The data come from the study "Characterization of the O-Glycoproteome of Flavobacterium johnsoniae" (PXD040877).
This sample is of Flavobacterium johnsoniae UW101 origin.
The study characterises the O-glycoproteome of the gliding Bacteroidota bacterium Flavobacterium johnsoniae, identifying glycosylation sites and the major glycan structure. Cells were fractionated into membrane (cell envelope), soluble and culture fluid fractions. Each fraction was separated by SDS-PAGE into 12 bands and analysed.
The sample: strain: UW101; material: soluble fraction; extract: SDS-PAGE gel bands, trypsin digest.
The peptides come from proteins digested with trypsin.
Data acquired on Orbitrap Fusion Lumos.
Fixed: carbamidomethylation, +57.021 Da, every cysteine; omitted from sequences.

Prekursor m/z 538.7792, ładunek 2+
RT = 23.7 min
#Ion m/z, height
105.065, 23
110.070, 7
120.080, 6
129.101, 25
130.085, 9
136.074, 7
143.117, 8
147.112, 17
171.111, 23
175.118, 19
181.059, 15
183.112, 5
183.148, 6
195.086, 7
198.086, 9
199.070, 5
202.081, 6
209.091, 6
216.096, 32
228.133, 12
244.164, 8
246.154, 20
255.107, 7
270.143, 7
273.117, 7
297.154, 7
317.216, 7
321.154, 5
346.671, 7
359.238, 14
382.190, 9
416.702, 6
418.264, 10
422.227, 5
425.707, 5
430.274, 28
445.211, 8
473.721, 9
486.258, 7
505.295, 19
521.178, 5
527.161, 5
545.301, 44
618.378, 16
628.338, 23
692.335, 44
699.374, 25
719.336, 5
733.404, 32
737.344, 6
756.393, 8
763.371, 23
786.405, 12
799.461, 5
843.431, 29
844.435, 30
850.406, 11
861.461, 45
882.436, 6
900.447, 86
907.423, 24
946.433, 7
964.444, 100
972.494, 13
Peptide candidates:
1. SQQDLSTGLK | secure
Mods: none
Molecular formula: C44H77N13O18
Monoisotopic mass: 1075.5510 Da
Precursor error: -6.6 ppm
Bonds covered: 7 of 9
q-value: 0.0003
From protein: Uncharacterized protein (Fjoh_1536, A5FJQ3)
Protein's organism: Flavobacterium johnsoniae
Residues the ladder does not order: S1-Q2, G8-L9
Ion assignments: y1 = 147.112; y3 = 317.216; y4 = 418.264; y5 = 505.295; y6 = 618.378; y7 = 733.404; y8 = 861.461; b2 = 216.096; y1-18 = 129.101; y1-17 = 130.085; y8-17 = 844.435; y8-18(2+) = 422.227; y9-17 = 972.494; y9-18(2+) = 486.258; b2-18 = 198.086; b2-17 = 199.070
Probably co-isolated: IGGSAM[Oxidation]DAIAR, charge 2, m/z 539.27; its peaks: b2 = 171.111; y1 = 175.118; b3 = 228.133; y2 = 246.154; y3 = 359.238; y4 = 430.274; y5 = 545.301; y6 = 692.335; y7 = 763.371; y8 = 850.406; y9 = 907.423; y10 = 964.444